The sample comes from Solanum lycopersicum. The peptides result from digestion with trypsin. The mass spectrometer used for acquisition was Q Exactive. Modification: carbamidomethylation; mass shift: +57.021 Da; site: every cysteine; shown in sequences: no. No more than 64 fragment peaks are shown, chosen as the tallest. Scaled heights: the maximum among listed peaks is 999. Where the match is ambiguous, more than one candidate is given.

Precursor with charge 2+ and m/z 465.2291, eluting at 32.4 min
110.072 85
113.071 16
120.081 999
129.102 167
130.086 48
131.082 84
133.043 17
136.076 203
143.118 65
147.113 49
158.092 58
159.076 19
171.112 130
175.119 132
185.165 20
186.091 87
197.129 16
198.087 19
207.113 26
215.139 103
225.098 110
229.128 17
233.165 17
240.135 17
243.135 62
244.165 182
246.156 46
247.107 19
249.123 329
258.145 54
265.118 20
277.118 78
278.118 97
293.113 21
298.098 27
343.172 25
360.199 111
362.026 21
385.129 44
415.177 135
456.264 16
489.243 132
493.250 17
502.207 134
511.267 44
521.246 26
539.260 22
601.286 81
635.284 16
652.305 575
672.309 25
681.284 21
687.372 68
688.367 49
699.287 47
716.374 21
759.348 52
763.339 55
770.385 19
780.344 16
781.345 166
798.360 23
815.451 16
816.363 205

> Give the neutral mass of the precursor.
Taking the proton mass 1.00728 off the m/z and then multiplying by 2 gives 928.444 Da.

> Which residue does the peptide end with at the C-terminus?
The residue is valine (V).

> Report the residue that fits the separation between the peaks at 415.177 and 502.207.
Difference 87.030, in line with serine (S) (residue mass 87.032).

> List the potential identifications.
IGSAVSHCV
Assignment confidence: confident, 99%

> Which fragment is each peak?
{"110.07": "immonium H", "133.04": "immonium C(cam)", "143.12": "a_2+", "171.11": "b_2+", "240.14": "b_3-H2O+", "258.15": "b_3+", "278.12": "y_2+", "415.18": "y_3+", "502.21": "y_4+", "601.29": "y_5+", "672.31": "y_6+", "759.35": "y_7+", "798.36": "y_8-H2O+", "816.36": "y_8+"}
Looks chimeric with: FEYENAR [z=2] - y_1+ 175.12, y_2+ 246.16, b_2+ 277.12, y_3+ 360.20, y_4+ 489.24, y_5+ 652.31, y_6+ 781.35